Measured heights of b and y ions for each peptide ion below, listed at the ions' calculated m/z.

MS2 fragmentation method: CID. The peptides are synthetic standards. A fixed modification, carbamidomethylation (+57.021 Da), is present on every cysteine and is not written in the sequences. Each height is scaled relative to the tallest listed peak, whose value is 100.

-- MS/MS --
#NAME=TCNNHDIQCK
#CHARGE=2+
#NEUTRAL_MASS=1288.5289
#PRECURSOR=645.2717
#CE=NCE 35
# ProductMz,I(rel) %,assignment
262.086,4,b2
307.143,13,y2
332.160,2,y5(2+)
400.690,3,y6(2+)
435.202,5,y3
514.733,5,y8(2+)
548.286,15,y4
572.219,13,b9(2+)
594.748,22,y9(2+)
627.230,100,b5
663.313,18,y5
742.257,14,b6
800.372,7,y6
855.341,20,b7
914.415,5,y7
983.400,10,b8
1028.458,6,y8
1143.431,10,b9

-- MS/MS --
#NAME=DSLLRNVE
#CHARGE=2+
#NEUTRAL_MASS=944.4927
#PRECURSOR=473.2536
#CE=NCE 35
# ProductMz,I(rel) %,assignment
148.060,26,y1
203.066,6,b2
247.129,6,y2
259.140,1,y4(2+)
316.150,18,b3
350.193,1,b6(2+)
361.172,5,y3
372.224,30,y6(2+)
399.727,52,b7(2+)
415.740,2,y7(2+)
429.234,19,b4
517.273,42,y4
585.336,11,b5
630.357,60,y5
699.378,13,b6
743.441,18,y6
798.447,100,b7
830.473,1,y7

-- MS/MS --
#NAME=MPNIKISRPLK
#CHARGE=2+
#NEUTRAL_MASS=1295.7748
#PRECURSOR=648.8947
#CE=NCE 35
# ProductMz,I(rel) %,assignment
229.101,10,b2
260.197,4,y2
300.695,1,y5(2+)
343.143,32,b3
349.207,2,b6(2+)
357.237,20,y6(2+)
357.250,20,y3
421.285,11,y7(2+)
456.228,37,b4
470.773,19,b8(2+)
477.827,8,y8(2+)
513.351,14,y4
519.300,50,b9(2+)
534.848,68,y9(2+)
575.842,42,b10(2+)
583.374,94,y10(2+)
600.383,57,y5
697.407,22,b6
713.467,96,y6
784.439,9,b7
841.562,100,y7
940.540,33,b8
954.646,32,y8
1037.592,3,b9
1068.689,14,y9
1150.677,9,b10
1165.742,4,y10

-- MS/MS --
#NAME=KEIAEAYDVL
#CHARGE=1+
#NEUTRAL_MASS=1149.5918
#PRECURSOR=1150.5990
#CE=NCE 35
# ProductMz,I(rel) %,assignment
346.197,1,y3
371.229,1,b3
442.266,2,b4
509.261,1,y4
571.309,9,b5
580.298,1,y5
642.346,9,b6
709.340,1,y6
780.377,1,y7
805.409,23,b7
893.461,1,y8
920.436,44,b8
1019.504,100,b9
1022.504,1,y9

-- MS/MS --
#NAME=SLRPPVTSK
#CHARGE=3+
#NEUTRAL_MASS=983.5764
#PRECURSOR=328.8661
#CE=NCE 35
# ProductMz,I(rel) %,assignment
147.113,4,y1
168.100,1,y3(2+)
179.116,1,b3(2+)
201.123,15,b2
227.642,3,b4(2+)
234.145,3,y2
266.160,1,y5(2+)
276.169,18,b5(2+)
314.687,6,y6(2+)
335.193,20,y3
357.224,4,b3
376.227,2,b7(2+)
392.737,100,y7(2+)
419.743,1,b8(2+)
434.261,5,y4
449.279,11,y8(2+)
454.277,5,b4
531.314,2,y5
551.330,1,b5
628.366,1,y6
650.398,1,b6
751.446,1,b7

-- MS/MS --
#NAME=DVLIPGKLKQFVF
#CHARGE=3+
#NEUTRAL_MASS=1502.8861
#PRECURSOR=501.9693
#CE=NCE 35
# ProductMz,I(rel) %,assignment
166.086,15,y1
215.103,49,b2
265.155,1,y2
328.187,26,b3
334.692,1,y5(2+)
362.224,1,b7(2+)
391.234,1,y6(2+)
412.223,2,y3
441.271,30,b4
455.281,2,y7(2+)
532.319,100,y9(2+)
538.324,1,b5
540.282,1,y4
546.842,1,b10(2+)
588.861,54,y10(2+)
595.345,1,b6
620.377,5,b11(2+)
645.403,17,y11(2+)
668.377,5,y5
669.911,40,b12(2+)
694.937,1,y12(2+)
723.440,2,b7
781.461,1,y6
836.524,1,b8
909.556,1,y7
966.577,1,y8
1063.630,1,y9

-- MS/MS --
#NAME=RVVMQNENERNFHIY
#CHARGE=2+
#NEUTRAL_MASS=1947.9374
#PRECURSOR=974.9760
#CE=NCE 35
# ProductMz,I(rel) %,assignment
295.165,2,y2
355.245,5,b3
429.219,1,b7(2+)
432.224,5,y3
486.240,7,b8(2+)
486.286,7,b4
550.761,2,b9(2+)
579.293,4,y4
614.344,10,b5
628.812,8,b10(2+)
668.307,6,y10(2+)
685.833,21,b11(2+)
693.336,13,y5
728.387,16,b6
732.337,2,y11(2+)
759.368,14,b12(2+)
827.897,91,b13(2+)
847.391,5,y13(2+)
849.437,54,y6
857.430,39,b7
884.439,100,b14(2+)
896.925,2,y14(2+)
978.479,1,y7
1092.522,33,y8
1100.515,48,b9
1221.565,4,y9
1256.616,10,b10
1335.608,6,y10
1370.659,2,b11
1463.666,6,y11
1517.728,1,b12
1594.707,4,y12
1693.775,3,y13
1792.844,5,y14